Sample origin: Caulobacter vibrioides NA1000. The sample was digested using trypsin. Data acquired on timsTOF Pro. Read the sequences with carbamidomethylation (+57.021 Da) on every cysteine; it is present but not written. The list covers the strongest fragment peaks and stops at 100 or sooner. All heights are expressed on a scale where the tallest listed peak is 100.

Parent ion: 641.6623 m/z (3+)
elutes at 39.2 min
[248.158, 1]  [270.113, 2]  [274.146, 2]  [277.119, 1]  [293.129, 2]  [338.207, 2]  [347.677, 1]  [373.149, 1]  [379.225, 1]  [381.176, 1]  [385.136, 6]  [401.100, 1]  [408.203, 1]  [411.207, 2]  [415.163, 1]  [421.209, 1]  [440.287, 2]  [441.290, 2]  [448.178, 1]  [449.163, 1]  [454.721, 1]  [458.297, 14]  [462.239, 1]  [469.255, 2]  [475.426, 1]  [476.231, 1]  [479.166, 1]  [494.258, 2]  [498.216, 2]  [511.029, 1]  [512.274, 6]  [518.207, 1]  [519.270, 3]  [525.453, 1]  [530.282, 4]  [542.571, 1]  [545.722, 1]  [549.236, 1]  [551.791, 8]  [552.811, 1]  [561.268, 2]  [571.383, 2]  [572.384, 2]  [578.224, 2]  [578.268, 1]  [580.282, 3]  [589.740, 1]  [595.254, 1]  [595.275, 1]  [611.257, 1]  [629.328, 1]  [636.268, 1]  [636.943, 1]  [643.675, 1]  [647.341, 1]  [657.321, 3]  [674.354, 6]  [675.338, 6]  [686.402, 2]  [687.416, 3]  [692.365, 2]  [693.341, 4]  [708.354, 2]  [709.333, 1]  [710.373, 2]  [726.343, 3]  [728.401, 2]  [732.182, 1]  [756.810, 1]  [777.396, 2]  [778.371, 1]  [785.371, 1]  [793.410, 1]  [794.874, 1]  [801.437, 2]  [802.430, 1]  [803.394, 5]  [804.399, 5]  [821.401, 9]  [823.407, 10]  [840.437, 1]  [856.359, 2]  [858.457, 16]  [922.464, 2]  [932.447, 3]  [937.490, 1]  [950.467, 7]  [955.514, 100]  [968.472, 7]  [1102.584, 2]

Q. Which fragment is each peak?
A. 248.158 y2+, 458.297 y4+, 571.383 y5+, 686.402 y6+, 801.437 y7+, 858.457 y8+, 955.514 y9+, 1102.584 y10+, 551.791 y10++, 530.282 b5+, 693.341 b6+, 821.401 b7+, 968.472 b8+, 440.287 y4-H2O+, 840.437 y8-H2O+, 937.490 y9-H2O+, 469.255 y9-H2O++, 338.207 b3-H2O+, 512.274 b5-H2O+, 675.338 b6-H2O+, 803.394 b7-H2O+, 950.467 b8-H2O+, 793.410 a7+, 385.136 internal PGDD, 498.216 internal PGDDI, 595.275 internal PGDDIP

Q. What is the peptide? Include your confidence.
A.
1. ELLSSYQFPGDDIPITK [99%]

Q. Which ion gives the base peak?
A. What appears at m/z 955.514 is y9+, namely the last 9 residues (PGDDIPITK), charge 1+.

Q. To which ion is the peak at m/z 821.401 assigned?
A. For m/z 821.401, the assignment is b7+: the first 7 residues (ELLSSYQ), charge 1+.